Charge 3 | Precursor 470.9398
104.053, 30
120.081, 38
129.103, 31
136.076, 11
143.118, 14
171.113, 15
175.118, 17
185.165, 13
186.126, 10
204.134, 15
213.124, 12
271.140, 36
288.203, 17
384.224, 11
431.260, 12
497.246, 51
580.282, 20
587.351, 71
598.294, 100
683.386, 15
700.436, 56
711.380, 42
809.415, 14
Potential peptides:
1) RGAPDTIIGVNIGK	high, 90%
Modified residues: none
Calculated mass: 1409.7991 Da
Precursor error: -1.1 ppm
Intensity explained: 75%
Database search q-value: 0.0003
Precursor neutral mass: 1409.798 Da
Order not fixed by the main ion series: R1-D5, G9-V10, N11-I12, G13-K14
Assigned peaks: 129.103 (y1-H2O) | 143.118 (int(IG-CO)) | 171.113 (int(IG)) | 204.134 (y2) | 271.140 (int(GVN)) | 384.224 (int(IGVN)) | 431.260 (y4) | 497.246 (b5) | 580.282 (b6-H2O) | 587.351 (y6) | 598.294 (b6) | 683.386 (a7) | 700.436 (y7) | 711.380 (b7)

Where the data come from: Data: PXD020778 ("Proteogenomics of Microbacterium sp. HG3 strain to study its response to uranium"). The sample was sourced from Microbacterium sp. Experimental condition: strain: HG3. Digestion protease: trypsin. Acquired on Q Exactive HF.